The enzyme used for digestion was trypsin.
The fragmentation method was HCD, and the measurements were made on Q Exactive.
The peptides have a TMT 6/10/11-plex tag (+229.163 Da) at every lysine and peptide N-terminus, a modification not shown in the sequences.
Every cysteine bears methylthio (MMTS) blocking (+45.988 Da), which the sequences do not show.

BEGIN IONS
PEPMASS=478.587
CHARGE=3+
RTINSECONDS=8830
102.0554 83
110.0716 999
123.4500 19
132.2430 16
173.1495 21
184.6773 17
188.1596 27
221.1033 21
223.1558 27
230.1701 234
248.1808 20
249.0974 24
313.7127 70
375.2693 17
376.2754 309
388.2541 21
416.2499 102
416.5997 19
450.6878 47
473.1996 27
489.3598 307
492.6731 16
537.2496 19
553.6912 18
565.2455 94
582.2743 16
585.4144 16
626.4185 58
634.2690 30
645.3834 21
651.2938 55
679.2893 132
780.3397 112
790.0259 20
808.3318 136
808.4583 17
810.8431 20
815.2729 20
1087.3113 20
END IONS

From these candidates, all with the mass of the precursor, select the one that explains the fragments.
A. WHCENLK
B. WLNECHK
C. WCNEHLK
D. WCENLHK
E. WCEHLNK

Candidate C: WCNEHLK. Counting the matched b and y ions gives 4 for A, 2 for B, 9 for C, 6 for D and 3 for E.

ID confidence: 99%
Peak identities: Imm-E = 102.0554 | Imm-H = 110.0716 | whole tag = 230.1701 | y3^2 = 313.7127 | y1 = 376.2754 | a1 = 388.2541 | b1 = 416.2499 | b5^2 = 473.1996 | y2 = 489.3598 | a2 = 537.2496 | b2 = 565.2455 | y3 = 626.4185 | a3 = 651.2938 | b3 = 679.2893 | a4 = 780.3397 | b4 = 808.3318